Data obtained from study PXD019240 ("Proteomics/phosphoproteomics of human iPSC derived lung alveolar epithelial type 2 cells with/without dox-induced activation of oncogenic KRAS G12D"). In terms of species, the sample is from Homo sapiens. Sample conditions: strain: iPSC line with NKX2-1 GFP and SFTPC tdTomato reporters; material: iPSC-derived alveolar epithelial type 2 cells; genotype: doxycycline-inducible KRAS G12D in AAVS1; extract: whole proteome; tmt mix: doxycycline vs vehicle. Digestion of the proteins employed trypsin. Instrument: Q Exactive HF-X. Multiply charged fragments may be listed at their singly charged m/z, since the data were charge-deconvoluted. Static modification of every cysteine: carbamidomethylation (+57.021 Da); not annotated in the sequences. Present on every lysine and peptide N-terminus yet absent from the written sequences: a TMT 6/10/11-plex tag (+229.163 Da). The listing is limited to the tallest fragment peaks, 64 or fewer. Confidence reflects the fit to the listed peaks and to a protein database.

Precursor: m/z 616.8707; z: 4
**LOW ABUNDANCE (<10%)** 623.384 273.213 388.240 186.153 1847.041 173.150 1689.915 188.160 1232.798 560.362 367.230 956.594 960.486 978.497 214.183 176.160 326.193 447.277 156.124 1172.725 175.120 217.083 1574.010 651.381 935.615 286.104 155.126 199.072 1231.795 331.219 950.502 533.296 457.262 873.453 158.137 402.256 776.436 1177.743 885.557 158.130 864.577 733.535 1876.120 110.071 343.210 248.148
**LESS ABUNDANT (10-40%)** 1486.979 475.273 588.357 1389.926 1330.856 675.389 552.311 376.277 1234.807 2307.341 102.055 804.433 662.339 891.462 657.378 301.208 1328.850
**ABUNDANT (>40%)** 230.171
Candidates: {"ASSLSESSPPKAMKK": "secure, 99%"}
Intensity explained: 58%
Bonds covered: 13 of 14
Protein: LIM domain and actin-binding protein 1 (LIMA1, Q9UHB6)
Residues: 367-381
Order taken from the database: P10-K11
Interpreted peaks:
m/z 376.277: y1+
m/z 733.535: y2+
m/z 864.577: y3+
m/z 935.615: y4+
m/z 1389.926: y6+
m/z 1486.979: y7+
m/z 1574.010: y8+
m/z 301.208: b1+
m/z 388.240: b2+
m/z 475.273: b3+
m/z 588.357: b4+
m/z 675.389: b5+
m/z 804.433: b6+
m/z 891.462: b7+
m/z 978.497: b8+
m/z 457.262: b3-H2O+
m/z 657.378: b5-H2O+
m/z 873.453: b7-H2O+
m/z 960.486: b8-H2O+
m/z 273.213: a1+
m/z 447.277: a3+
m/z 560.362: a4+
m/z 776.436: a6+
m/z 950.502: a8+
m/z 102.055: imm. E
m/z 230.171: cleaved tag